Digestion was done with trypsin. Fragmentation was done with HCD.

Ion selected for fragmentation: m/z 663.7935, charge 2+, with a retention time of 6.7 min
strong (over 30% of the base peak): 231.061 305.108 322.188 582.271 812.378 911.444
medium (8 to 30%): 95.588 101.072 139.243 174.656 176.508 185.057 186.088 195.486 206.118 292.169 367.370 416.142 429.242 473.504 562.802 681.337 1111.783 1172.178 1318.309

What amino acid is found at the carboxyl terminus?
Arginine, R.

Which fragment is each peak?
322.188	y2 +FR
582.271	y4 +ME
681.337	y5 +V
812.378	y6 +M
911.444	y7 +V
231.061	b2 +DD
416.142	b4 +GQ
186.088	int GQ
101.072	immonium Q

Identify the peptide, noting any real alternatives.
* DDGQVMVMEFR (firm, 99%)